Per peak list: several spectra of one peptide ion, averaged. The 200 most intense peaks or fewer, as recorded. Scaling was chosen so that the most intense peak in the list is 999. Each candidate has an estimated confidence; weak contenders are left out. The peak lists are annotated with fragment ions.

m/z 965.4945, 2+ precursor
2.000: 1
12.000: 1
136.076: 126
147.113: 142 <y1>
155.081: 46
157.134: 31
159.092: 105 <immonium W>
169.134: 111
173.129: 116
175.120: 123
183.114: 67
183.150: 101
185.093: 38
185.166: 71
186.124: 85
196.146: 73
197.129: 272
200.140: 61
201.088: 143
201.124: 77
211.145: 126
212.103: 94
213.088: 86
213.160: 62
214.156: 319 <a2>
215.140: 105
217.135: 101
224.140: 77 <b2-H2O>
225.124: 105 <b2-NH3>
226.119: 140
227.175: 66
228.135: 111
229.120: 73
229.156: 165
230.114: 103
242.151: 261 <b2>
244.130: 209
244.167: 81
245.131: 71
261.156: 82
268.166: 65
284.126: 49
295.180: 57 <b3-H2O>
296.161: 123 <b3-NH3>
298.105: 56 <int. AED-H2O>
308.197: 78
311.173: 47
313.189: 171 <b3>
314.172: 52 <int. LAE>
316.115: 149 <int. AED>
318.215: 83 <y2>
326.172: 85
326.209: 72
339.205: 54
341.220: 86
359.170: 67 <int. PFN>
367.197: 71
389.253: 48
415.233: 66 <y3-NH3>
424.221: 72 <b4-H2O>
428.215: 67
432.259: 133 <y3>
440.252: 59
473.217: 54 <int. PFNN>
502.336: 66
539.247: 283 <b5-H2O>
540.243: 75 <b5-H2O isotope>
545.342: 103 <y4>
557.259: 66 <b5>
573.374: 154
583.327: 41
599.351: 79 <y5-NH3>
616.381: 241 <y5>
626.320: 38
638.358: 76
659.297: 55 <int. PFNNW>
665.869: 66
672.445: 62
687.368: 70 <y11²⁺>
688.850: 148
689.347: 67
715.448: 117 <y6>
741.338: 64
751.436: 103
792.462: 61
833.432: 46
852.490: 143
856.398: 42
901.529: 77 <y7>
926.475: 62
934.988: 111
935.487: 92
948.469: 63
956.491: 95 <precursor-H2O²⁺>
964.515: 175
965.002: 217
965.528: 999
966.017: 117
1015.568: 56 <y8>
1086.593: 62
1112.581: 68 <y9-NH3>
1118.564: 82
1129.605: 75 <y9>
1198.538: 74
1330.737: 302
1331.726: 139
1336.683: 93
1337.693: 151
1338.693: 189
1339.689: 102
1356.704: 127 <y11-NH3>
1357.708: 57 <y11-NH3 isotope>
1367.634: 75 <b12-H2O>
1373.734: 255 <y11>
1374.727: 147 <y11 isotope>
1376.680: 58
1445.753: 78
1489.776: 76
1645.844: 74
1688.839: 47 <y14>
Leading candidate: QLAEDPFNNWVALNK(+43.01)K, 95%
Elemental formula: C87H132N24O26; Calculated mass: 1928.9745 Da; Intensity explained: 33%; Order taken from the database: Q1-L2, E4-D5, P6-F7

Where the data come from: The sample material stems from Escherichia coli. How were the ions fragmented? By HCD.